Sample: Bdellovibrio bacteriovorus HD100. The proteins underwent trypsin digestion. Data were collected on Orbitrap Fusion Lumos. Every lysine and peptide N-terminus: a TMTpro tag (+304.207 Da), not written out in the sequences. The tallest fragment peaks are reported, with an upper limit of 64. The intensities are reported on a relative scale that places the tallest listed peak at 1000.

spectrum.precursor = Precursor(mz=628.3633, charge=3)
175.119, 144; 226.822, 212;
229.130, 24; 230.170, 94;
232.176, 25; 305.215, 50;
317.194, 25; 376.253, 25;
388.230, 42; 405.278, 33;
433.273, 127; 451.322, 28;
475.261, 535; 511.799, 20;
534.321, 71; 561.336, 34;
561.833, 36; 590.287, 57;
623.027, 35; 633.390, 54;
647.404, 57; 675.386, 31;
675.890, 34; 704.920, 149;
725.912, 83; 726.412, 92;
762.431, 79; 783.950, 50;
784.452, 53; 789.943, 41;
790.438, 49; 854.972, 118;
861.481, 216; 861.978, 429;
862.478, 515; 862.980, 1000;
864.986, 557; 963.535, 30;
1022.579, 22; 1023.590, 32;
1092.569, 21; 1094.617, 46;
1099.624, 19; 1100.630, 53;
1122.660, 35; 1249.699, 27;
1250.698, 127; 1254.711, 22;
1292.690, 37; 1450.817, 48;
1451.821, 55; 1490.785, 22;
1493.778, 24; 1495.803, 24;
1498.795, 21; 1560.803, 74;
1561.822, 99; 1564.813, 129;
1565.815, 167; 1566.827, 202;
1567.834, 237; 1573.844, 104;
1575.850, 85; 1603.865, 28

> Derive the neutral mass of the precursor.
In daltons, 1882.068, from (m/z − 1.00728) × 3.

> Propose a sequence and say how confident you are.
QTVEVKDSAAAR (prob. 99%)

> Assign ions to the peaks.
175.119 (y1), 229.130 (y2-NH3), 305.215 (cleaved tag), 317.194 (y3), 388.230 (y4), 405.278 (a1), 433.273 (b1), 475.261 (y5), 511.799 (y7++), 534.321 (b2), 561.336 (y8++), 561.833 (y8++ iso1), 590.287 (y6), 633.390 (b3), 647.404 (b6++), 675.386 (y10++), 675.890 (y10++ iso1), 704.920 (b7++), 725.912 (y11++), 726.412 (y11++ iso1), 762.431 (b4), 783.950 (b9++), 784.452 (b9++ iso1), 1022.579 (y7), 1250.698 (y9), 1450.817 (y11), 1451.821 (y11 iso1)

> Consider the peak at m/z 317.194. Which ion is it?
m/z 317.194 is identified as y3, representing the last 3 residues (AAR), charge 1+.

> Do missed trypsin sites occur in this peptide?
The count is 1, after K6.

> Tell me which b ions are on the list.
b1, b2, b3, b4, b6, b7 and b9.